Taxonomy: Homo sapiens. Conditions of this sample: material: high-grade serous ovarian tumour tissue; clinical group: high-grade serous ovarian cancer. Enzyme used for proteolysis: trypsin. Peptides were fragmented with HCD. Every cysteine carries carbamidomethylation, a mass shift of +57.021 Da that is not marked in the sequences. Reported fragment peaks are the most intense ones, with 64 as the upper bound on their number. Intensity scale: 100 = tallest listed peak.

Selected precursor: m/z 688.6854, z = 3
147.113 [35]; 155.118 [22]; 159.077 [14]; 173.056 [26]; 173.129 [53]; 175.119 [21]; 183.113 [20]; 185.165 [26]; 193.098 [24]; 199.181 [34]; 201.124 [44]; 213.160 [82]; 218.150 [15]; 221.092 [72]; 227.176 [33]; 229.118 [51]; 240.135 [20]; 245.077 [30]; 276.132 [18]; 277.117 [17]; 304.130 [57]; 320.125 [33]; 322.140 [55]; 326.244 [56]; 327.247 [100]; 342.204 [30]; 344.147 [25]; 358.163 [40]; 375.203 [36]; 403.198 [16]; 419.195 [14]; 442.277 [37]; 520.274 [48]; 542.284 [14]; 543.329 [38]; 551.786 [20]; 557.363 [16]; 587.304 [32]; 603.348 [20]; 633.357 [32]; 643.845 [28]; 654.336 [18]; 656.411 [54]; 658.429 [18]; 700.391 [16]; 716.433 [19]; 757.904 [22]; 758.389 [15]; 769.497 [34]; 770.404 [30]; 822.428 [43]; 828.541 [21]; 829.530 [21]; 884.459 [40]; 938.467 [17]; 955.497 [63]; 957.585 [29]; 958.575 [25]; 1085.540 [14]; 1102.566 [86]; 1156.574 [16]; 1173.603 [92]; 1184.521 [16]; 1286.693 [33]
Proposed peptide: YGTVEDLLAFANHISNTAK [99%]
Molecular formula: C92H142N24O30 | Calculated monoisotopic mass: 2063.0324 Da | Error: +1.0 ppm | Share of listed intensity explained: 55% | Backbone bonds with an ion: 14 of 18 | Source protein: Mitogen-activated protein kinase kinase kinase 8 (MAP3K8, P41279) | Residues: 78-96 | Species: Homo sapiens | Neutral mass: 2063.034 Da | Residues whose order the peaks leave open: Y1-G2, N12-H13, S15-T17
Fragment annotation: {"147.11": "y1", "159.08": "internal-GT", "193.10": "a2", "199.18": "internal-LL-CO", "201.12": "y2-NH3", "218.15": "y2", "221.09": "b2", "227.18": "internal-LL", "229.12": "internal-VE", "245.08": "internal-ED", "304.13": "b3-H2O", "322.14": "b3", "342.20": "internal-DLL", "344.15": "internal-VED", "358.16": "internal-EDL", "403.20": "b4-H2O", "520.27": "y5", "551.79": "y10++", "587.30": "y11++", "633.36": "y6", "643.85": "y12++", "700.39": "y13++", "757.90": "y14++", "822.43": "y15++", "884.46": "y8", "938.47": "y9-NH3", "955.50": "y9", "1085.54": "y10-NH3", "1102.57": "y10", "1156.57": "y11-NH3", "1173.60": "y11", "1286.69": "y12"}